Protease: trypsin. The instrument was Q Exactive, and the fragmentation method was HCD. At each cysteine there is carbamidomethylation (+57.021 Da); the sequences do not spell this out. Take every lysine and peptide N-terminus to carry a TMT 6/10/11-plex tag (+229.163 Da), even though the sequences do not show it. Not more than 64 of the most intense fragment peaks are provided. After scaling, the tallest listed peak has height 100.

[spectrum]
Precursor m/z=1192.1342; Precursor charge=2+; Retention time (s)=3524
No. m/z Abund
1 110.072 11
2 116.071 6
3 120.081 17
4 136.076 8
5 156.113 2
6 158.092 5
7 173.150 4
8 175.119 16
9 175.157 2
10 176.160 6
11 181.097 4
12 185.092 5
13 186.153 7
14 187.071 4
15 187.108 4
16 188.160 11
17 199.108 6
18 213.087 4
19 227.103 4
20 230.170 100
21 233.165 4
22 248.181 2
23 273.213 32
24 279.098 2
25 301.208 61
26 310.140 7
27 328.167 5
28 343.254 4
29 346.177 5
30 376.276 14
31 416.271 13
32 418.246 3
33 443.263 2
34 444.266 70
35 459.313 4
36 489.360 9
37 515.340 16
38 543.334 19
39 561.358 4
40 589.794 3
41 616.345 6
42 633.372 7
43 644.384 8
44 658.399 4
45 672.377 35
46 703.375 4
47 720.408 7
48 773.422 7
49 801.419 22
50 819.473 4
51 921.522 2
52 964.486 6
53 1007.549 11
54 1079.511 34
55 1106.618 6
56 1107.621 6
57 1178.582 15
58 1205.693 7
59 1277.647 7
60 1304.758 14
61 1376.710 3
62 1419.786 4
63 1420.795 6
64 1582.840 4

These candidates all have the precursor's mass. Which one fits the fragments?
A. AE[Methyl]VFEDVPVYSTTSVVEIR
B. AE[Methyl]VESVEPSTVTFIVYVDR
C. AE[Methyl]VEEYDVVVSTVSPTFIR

C, which is AE[Methyl]VEEYDVVVSTVSPTFIR. b and y ions that find a matching peak: 4 for A, 5 for B and 20 for C.

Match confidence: 0.90
Fragment assignments:
cleaved tag: 230.170
b2: 444.266
b1: 301.208
b4: 672.377
b7: 1079.511
a1: 273.213
b5: 801.419
b3: 543.334
immonium F: 120.081
a3: 515.340
y1: 175.119
b8: 1178.582
y12: 1304.758
a2: 416.271
y9: 1007.549
immonium Y: 136.076
a4: 644.384
b9: 1277.647
y5: 633.372
y6: 720.408
a5: 773.422
y11: 1205.693
int. PT: 199.108
b6: 964.486
y13 M+1: 1420.795
y5-NH3: 616.345
y10 M+1: 1107.621
y10: 1106.618
int. PTF-H2O: 328.167
int. PTF: 346.177
int. SP: 185.092
y1-NH3: 158.092
int. PT-H2O: 181.097
y14: 1582.840
y13: 1419.786
int. VS: 187.108
y6-NH3: 703.375
y7: 819.473
y3-NH3: 418.246
b10: 1376.710
int. YD: 279.098